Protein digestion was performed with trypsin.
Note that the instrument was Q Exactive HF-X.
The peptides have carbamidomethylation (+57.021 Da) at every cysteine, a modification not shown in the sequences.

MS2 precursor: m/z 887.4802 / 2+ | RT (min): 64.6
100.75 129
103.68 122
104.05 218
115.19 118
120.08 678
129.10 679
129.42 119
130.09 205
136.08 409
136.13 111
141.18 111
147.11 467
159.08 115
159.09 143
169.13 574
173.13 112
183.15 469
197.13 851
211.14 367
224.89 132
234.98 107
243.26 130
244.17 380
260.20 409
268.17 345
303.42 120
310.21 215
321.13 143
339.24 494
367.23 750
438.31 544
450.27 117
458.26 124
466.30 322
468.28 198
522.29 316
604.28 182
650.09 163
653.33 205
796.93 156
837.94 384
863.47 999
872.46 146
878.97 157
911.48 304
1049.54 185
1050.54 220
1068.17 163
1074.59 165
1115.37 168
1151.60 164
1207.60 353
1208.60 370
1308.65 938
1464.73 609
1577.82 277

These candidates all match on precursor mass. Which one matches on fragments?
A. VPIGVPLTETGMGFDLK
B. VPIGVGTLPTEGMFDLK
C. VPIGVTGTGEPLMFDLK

Option C.

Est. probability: 99%
Fragment ions:
m/z 104.05: Imm-M
m/z 120.08: Imm-F
m/z 129.10: y1-H2O
m/z 130.09: y1-NH3
m/z 147.11: y1
m/z 159.08: internal TG
m/z 169.13: a2
m/z 183.15: internal PI-CO
m/z 197.13: b2
m/z 211.14: internal PI
m/z 260.20: y2
m/z 268.17: internal PIG
m/z 310.21: b3
m/z 339.24: a4
m/z 367.23: b4
m/z 438.31: a5
m/z 466.30: b5
m/z 468.28: internal PIGVT
m/z 522.29: y4
m/z 604.28: internal PLMFD
m/z 653.33: y5
m/z 837.94: y16^2
m/z 863.47: y7
m/z 878.97: parent-NH3^2
m/z 911.48: b10
m/z 1049.54: y9
m/z 1050.54: y9 iso1
m/z 1207.60: y11
m/z 1208.60: y11 iso1
m/z 1308.65: y12
m/z 1464.73: y14
m/z 1577.82: y15